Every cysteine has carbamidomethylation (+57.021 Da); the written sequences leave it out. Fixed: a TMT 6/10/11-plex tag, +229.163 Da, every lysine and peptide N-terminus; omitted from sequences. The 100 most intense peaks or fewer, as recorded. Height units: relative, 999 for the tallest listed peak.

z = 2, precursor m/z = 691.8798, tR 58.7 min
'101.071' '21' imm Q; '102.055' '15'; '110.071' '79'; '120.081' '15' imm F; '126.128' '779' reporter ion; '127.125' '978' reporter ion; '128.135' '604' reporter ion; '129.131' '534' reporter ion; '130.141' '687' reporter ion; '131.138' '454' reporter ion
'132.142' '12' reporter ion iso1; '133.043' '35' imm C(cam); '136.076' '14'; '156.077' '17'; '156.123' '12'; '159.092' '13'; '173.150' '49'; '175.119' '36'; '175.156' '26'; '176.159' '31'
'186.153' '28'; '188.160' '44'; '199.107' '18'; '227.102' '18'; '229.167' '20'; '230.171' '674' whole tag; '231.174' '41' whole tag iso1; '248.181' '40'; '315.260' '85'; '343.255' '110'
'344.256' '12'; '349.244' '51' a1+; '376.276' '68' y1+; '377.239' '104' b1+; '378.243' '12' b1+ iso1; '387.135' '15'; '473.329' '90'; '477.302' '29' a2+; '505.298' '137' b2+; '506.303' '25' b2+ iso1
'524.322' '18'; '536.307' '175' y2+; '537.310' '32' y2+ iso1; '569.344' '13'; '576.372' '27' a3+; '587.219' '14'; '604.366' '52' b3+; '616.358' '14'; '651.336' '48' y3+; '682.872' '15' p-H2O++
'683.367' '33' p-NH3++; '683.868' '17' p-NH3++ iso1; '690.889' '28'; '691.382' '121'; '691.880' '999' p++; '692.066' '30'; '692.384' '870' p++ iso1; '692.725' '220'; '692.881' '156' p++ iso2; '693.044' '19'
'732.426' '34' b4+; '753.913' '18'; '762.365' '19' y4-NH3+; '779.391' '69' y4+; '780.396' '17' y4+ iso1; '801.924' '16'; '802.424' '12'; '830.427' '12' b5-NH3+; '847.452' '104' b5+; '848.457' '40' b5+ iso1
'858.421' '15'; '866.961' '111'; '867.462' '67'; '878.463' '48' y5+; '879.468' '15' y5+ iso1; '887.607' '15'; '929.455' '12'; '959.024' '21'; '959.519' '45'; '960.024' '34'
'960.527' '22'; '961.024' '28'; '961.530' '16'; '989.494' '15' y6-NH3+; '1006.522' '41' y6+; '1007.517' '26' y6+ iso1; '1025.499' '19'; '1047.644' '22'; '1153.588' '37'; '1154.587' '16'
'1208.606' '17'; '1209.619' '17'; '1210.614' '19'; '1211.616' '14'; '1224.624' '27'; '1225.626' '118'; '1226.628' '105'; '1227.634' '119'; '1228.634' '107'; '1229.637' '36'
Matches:
1. FQVQDCK [firm, 99%]
Molecular formula: C55[13C]8H101N13[15N]2O17S
Explained intensity: 78%
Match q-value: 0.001

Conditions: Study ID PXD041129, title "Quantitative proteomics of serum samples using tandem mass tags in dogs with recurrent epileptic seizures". The analysed material came from Canis lupus. Serum proteomes of dogs were compared across four groups: healthy controls, idiopathic epilepsy with antiepileptic medication, idiopathic epilepsy without medication, and structural epilepsy. Samples were labeled with TMT six-plex and pooled with an internal standard. Sample conditions: material: serum. Protease used: trypsin. Measured on Q Exactive.